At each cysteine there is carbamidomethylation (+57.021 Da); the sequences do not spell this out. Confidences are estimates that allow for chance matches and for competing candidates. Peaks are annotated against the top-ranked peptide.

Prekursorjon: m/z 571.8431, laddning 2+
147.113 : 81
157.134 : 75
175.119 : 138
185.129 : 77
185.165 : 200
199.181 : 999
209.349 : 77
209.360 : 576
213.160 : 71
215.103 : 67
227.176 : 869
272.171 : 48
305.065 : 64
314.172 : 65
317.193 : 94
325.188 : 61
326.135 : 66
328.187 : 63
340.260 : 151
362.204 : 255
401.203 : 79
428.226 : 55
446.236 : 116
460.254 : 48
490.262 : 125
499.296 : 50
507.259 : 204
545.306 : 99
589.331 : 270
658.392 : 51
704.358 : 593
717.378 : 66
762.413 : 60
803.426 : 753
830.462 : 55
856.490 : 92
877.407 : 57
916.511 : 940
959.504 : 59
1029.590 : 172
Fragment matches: {"y1 +K": 147.113, "y3 +SQ": 362.204, "y4 +Q": 490.262, "y5 +V": 589.331, "y6 +D": 704.358, "y7 +V": 803.426, "y8 +I": 916.511, "y9 +L": 1029.590, "b2 +IL": 227.176, "b3 +I": 340.260, "a2": 199.181, "internal IV-CO": 185.165, "internal IV": 213.160, "internal VD": 215.103, "internal IVD": 328.187}
Shortlist:
#1 ILIVDVQSQK	0.99
Formula: C51H91N13O16
Theoretical neutral mass: 1141.6707 Da
Precursor error: +0.9 ppm
Share of listed intensity explained: 70%
Bonds covered: 8 of 9
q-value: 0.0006
Protein's organism: Mus musculus
Measured neutral mass: 1141.672 Da
Residues whose order the peaks leave open: S8-Q9
Apparently also in the isolation window: LAELEEALQK [z=2] - b2 185.129, b3 314.172, y6 717.378, y7 830.462, y8 959.504

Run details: Species of origin: Mus musculus. The digestion used trypsin. Instrument used: Q Exactive HF. Fragmentation used: HCD.